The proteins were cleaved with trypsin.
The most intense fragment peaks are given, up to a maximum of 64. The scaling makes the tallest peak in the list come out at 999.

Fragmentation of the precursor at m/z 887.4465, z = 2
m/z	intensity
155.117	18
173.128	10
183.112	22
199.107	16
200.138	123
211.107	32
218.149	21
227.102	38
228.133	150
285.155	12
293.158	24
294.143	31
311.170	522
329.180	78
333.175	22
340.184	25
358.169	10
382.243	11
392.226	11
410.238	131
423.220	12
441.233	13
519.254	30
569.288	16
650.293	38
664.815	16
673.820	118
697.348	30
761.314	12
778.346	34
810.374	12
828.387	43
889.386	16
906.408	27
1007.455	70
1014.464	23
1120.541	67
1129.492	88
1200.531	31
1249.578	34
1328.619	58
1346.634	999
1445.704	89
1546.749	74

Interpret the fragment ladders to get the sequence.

A precursor at m/z 887.4465 with charge 2+ means a neutral mass of 1772.878 Da.

The y ladder begins at 19.018 (water plus a proton) and is read from the C-terminus:
y2 218.149: +199.131 = perhaps A + K (order unknown)
y3 333.175: +115.026 = D
y4 519.254: +186.079 = W
y5 650.293: +131.039 = M
y6 778.346: +128.053 = Q
y7 906.408: +128.062 = Q
y8 1007.455: +101.047 = T
y9 1120.541: +113.086 = L/I
y10 1249.578: +129.037 = E
y11 1346.634: +97.056 = P
y12 1445.704: +99.070 = V
y13 1546.749: +101.045 = T
Subtract the last y ion from the whole peptide (MH+): 227.14 = perhaps A + R, or L/I + N, or Q + V (order unknown)

Starting from a proton (1.007), the b series reads from the N-terminus:
b2 228.133: +227.126 = perhaps A + R, or L/I + N, or Q + V (order unknown)
b3 329.180: +101.047 = T

From these steps alone: [gap 227.126]TVPELTQQMWD[gap 199.131]. Each L may be isoleucine.

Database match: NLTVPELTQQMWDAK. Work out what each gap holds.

The gap of 227.126 is NL, calculated 227.127.
The gap of 199.131 is AK, calculated 199.132.
Calculated mass 1772.877 Da; observed 1772.878 Da.

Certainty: secure
Ion assignments: 218.149 y2 +AK | 333.175 y3 +D | 519.254 y4 +W | 650.293 y5 +M | 778.346 y6 +Q | 906.408 y7 +Q | 1007.455 y8 +T | 1120.541 y9 +L | 1249.578 y10 +E | 1346.634 y11 +P | 673.820 y11^2 | 1445.704 y12 +V | 1546.749 y13 +T | 228.133 b2 +NL | 329.180 b3 +T | 889.386 y7-17 | 1328.619 y11-18 | 664.815 y11-18^2 | 211.107 b2-17 | 311.170 b3-18 | 410.238 b4-18 | 200.138 a2 | 199.107 internal PE-28 | 227.102 internal PE | 340.184 internal PEL | 358.169 internal TQQ | 441.233 internal PELT | 569.288 internal PELTQ | 697.348 internal PELTQQ